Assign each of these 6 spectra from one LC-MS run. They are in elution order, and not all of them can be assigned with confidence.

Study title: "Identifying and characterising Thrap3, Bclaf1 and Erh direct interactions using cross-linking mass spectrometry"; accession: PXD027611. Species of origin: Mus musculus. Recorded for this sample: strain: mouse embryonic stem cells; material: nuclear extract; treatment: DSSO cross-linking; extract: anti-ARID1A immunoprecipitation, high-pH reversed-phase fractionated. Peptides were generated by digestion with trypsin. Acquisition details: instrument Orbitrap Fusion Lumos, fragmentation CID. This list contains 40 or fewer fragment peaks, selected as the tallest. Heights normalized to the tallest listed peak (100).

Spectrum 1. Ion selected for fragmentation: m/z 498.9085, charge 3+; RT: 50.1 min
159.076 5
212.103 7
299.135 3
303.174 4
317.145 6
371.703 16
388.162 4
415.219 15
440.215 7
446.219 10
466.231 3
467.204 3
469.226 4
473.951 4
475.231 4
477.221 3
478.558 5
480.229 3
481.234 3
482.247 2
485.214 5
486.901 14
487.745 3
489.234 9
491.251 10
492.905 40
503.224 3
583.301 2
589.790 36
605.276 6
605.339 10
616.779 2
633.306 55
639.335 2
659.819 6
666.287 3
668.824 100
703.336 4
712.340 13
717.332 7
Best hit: ASASWYSHPVYAR, very strong
Molecular formula: C69H95N19O19
From protein: Gem-associated protein 8 (Gemin8, Q8BHE1)
Annotation: [(159.076, "b2"), (212.103, "b3-H2O"), (299.135, "b4-H2O"), (303.174, "y5^2"), (317.145, "b4"), (371.703, "y6^2"), (388.162, "internal YSH"), (415.219, "y7^2"), (446.219, "y11^3"), (475.231, "a5"), (485.214, "b5-H2O"), (487.745, "y8-H2O^2"), (492.905, "parent-H2O^3"), (503.224, "b5"), (589.790, "y9^2"), (605.339, "y5"), (633.306, "y10^2"), (659.819, "y11-H2O^2"), (666.287, "b6"), (668.824, "y11^2"), (703.336, "y12-H2O^2"), (712.340, "y12^2")]

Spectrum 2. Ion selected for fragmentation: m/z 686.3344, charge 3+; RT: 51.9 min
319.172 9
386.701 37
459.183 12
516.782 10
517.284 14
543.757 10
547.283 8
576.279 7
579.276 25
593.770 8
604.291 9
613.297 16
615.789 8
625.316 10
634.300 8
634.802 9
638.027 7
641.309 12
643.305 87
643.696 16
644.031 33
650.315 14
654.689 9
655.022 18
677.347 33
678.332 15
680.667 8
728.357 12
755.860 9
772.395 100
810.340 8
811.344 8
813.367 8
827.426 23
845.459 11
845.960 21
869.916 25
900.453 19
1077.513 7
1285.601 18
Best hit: REEEALVSGDAQPQDLGSR, strong
Molecular formula: C83H137N27O34
From protein: E3 SUMO-protein ligase CBX4 (Cbx4, O55187)
Annotation: [(319.172, "y3"), (386.701, "y7^2"), (543.757, "b10^2"), (547.283, "y5"), (579.276, "b11^2"), (615.789, "y12^2"), (634.300, "b12-H2O^2"), (634.802, "b12-H2O^2+i"), (643.305, "b12^2"), (728.357, "b6"), (755.860, "b14^2"), (772.395, "y7"), (813.367, "b15^2"), (827.426, "b7"), (869.916, "b16^2"), (900.453, "y8"), (1285.601, "b12")]

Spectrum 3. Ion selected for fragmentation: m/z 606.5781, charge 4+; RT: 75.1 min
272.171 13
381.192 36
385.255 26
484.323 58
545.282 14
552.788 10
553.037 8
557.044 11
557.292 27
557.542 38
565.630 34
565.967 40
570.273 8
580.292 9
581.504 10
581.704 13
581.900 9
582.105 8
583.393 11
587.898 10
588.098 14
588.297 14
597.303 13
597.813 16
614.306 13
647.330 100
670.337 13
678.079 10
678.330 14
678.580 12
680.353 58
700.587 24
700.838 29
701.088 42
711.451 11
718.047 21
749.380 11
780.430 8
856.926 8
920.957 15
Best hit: SHYFPGSLRQPVQGSAQVVIPR, strong
Molecular formula: C109H171N33O30
From protein: Protein Shroom2 (Shroom2, A2ALU4)
Annotation: [(272.171, "y2"), (385.255, "y3"), (484.323, "y4"), (583.393, "y5"), (614.306, "b17^3"), (647.330, "b18^3"), (680.353, "b19^3"), (711.451, "y6"), (718.047, "b20^3"), (749.380, "b13^2"), (856.926, "b16^2"), (920.957, "b17^2")]

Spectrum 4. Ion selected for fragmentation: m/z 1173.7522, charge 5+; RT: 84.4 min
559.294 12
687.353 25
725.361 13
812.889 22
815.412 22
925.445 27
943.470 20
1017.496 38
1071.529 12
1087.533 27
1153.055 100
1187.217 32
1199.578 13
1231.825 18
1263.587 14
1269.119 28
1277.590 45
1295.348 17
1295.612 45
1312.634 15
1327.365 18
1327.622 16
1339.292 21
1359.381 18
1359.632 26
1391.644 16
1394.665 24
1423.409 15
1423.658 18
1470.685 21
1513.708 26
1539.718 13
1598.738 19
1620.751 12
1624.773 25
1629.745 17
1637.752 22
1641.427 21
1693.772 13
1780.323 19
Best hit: not identified

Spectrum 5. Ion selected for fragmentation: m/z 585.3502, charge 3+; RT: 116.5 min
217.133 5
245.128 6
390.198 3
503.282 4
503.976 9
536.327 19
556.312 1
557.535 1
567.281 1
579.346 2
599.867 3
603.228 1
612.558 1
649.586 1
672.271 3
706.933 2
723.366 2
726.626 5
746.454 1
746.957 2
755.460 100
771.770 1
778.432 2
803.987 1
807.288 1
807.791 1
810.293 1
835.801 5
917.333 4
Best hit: FPPTLPRPAVAILSFK, strong
Molecular formula: C86H136N20O19
From protein: WD repeat and HMG-box DNA-binding protein 1 (Wdhd1, P59328)
Annotation: [(217.133, "a2"), (245.128, "b2"), (503.976, "y14^3"), (536.327, "y15^3"), (556.312, "b5"), (579.346, "parent-H2O^3"), (599.867, "y11^2"), (706.933, "y13^2"), (746.454, "y14-H2O^2"), (746.957, "y14-H2O^2+i"), (755.460, "y14^2"), (803.987, "y15^2")]

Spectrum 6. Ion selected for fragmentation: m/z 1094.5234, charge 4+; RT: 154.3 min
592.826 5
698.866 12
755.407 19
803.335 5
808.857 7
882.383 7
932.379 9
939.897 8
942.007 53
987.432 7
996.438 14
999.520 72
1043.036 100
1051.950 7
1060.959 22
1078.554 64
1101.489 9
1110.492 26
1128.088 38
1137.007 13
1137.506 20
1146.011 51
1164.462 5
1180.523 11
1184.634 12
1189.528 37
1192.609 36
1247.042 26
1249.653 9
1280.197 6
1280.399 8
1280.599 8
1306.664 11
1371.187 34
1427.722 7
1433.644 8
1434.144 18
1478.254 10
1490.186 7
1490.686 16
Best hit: REMDGDVETMQQTIEDLEVASDPLYLPDPDPTKFPINR, strong
Molecular formula: C189H296N48O67S2
From protein: DCC-interacting protein 13-alpha (Appl1, Q8K3H0)
Annotation: [(592.826, "y10^2"), (698.866, "y12^2"), (755.407, "y13^2"), (803.335, "b7"), (808.857, "b14-H2O^2"), (882.383, "b15^2"), (932.379, "b8"), (939.897, "b16^2"), (942.007, "y16^2"), (987.432, "b17-H2O^2"), (996.438, "b17^2"), (999.520, "y17^2"), (1043.036, "y18^2"), (1051.950, "b18-H2O^2"), (1060.959, "b18^2"), (1078.554, "y19^2"), (1101.489, "b19-H2O^2"), (1110.492, "b19^2"), (1128.088, "y20^2"), (1137.007, "b20-H2O^2"), (1137.506, "b20-NH3^2"), (1146.011, "b20^2"), (1164.462, "b10"), (1180.523, "b21-H2O^2"), (1184.634, "y10"), (1189.528, "b21^2"), (1192.609, "y21^2"), (1247.042, "b22^2"), (1306.664, "y23^2"), (1371.187, "y24^2"), (1427.722, "y25^2"), (1433.644, "b25^2"), (1434.144, "b25^2+i"), (1478.254, "y26^2"), (1490.186, "b26^2"), (1490.686, "b26^2+i")]